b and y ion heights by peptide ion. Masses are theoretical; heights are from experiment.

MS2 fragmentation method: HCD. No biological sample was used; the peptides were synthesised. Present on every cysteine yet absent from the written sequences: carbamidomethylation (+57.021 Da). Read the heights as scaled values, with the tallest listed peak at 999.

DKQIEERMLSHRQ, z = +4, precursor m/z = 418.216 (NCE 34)
147.0764	300	y1
220.6219	130	y3^2+
244.1292	210	b2
264.1379	80	y4^2+
303.1775	220	y2
309.8362	40	y7^3+
352.8504	210	y8^3+
372.1878	150	b3
386.2001	60	y6^2+
395.8646	60	y9^3+
433.5593	70	y10^3+
440.2365	350	y3
450.2327	100	b7^2+
464.2507	160	y7^2+
476.2455	60	y11^3+
515.7529	50	b8^2+
527.2685	420	y4
528.7720	440	y8^2+
572.2950	70	b9^2+
593.2933	999	y9^2+
640.3525	110	y5
649.8353	290	y10^2+
713.8646	40	y11^2+
771.3930	40	y6

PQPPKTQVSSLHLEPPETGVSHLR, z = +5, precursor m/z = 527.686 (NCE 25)
226.1186	999	b2
256.6506	166	y4^2+
257.1487	42	y7^3+
306.1848	42	y5^2+
334.6956	83	y6^2+
364.8647	125	y10^3+
385.2194	166	y7^2+
425.2619	83	y3
434.2385	83	b12^3+
471.9331	42	b13^3+
491.2599	83	y13^3+
498.2671	83	y9^2+
512.2939	458	y4
514.9473	333	b14^3+
546.7935	666	y10^2+
547.2983	624	b15^3+
579.6492	42	b16^3+
582.3246	42	b11^2+
586.9760	42	y16^3+
611.3148	83	y11^2+
619.9988	42	y17^3+
622.6634	250	b17^3+
650.8541	42	b12^2+
668.3839	166	y6
675.3531	83	b19^3+
708.3759	42	b20^3+
769.4315	83	y7
771.9174	125	b14^2+

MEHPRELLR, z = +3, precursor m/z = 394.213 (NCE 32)
175.1190	240	y1
261.0904	30	b2
288.2030	20	y2
343.7190	50	y5^2+
392.2454	999	y6^2+
398.1493	30	b3
401.2871	50	y3
460.7749	739	y7^2+
525.2961	609	y8^2+
530.3297	60	y4
783.4835	20	y6

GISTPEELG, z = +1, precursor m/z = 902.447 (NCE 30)
171.1128	140	b2
189.1234	20	y2
258.1448	40	b3
318.1660	70	y3
447.2086	30	y4
544.2613	999	y5
645.3090	80	y6
714.3304	60	b7
827.4146	40	b8

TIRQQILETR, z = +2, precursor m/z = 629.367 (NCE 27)
175.1190	170	y1
215.1390	40	b2
276.1666	999	y2
371.2401	100	b3
405.2092	30	y3
518.2933	60	y4
522.3015	30	y8^2+
627.3573	50	b5
631.3774	30	y5
740.4413	70	b6
759.4359	50	y6
853.5254	90	b7
887.4945	150	y7
982.5680	849	b8
1083.6157	100	b9

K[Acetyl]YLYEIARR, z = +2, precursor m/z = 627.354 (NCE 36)
175.1190	999	y1
258.1743	50	y4^2+
334.1761	869	b2
402.2572	120	y3
404.2272	60	y6^2+
447.2602	529	b3
460.7693	250	y7^2+
515.3412	190	y4
542.3009	260	y8^2+
610.3235	50	b4
644.3839	150	y5
807.4471	260	y6
920.5312	340	y7
1079.5884	190	b8
1083.5946	110	y8

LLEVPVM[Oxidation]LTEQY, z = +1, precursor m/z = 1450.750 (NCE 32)
182.0812	50	y1
227.1754	709	b2
310.1397	240	y2
356.2180	999	b3
439.1823	40	y3
455.2864	320	b4
552.3392	300	b5
798.4430	160	b7
800.3495	110	y6
911.5270	70	b8
996.4706	430	y8
1095.5391	80	y9

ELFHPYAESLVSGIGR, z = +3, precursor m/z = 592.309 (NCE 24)
175.1190	10	y1
232.1404	40	y2
243.1339	20	b2
245.1426	30	y5^2+
294.6768	80	y6^2+
345.2245	50	y3
351.2189	20	y7^2+
402.2459	320	y4
489.2780	999	y5
494.2322	20	b8^2+
527.2612	20	b4
537.7482	90	b9^2+
588.3464	539	y6
594.2902	40	b10^2+
643.8244	30	b11^2+
687.3405	40	b12^2+
701.4304	50	y7
766.8964	20	y14^2+
788.4625	40	y8
858.4145	30	b7
987.4570	70	b8
1074.4891	200	b9
1187.5731	220	b10
1286.6416	20	b11

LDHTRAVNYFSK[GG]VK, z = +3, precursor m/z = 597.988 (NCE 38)
147.1128	769	y1
229.1183	180	b2
246.1812	400	y2
312.1666	490	b5^2+
347.6852	270	b6^2+
366.1772	250	b3
397.2194	80	b7^2+
454.2408	579	b8^2+
488.3191	430	y3
535.7725	50	b9^2+
575.3511	999	y4
623.3260	180	b5
694.3631	230	b6
713.8937	310	y11^2+
722.4196	709	y5
782.4232	290	y12^2+
793.4315	180	b7
839.9366	170	y13^2+
885.4828	230	y6
907.4744	599	b8
999.5258	150	y7
1070.5377	150	b9
1304.6382	80	b11

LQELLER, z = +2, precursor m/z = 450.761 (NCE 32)
175.1190	180	y1
242.1499	190	b2
265.6685	20	y4^2+
304.1616	100	y2
371.1925	60	b3
417.2456	160	y3
530.3297	300	y4
659.3723	999	y5
787.4308	250	y6

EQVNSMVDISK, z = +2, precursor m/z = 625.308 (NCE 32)
147.1128	565	y1
234.1448	618	y2
258.1085	657	b2
347.2289	381	y3
357.1768	118	b3
462.2558	710	y4
558.2518	53	b5
561.3243	368	y5
692.3647	315	y6
779.3968	513	y7
893.4397	999	y8
992.5081	631	y9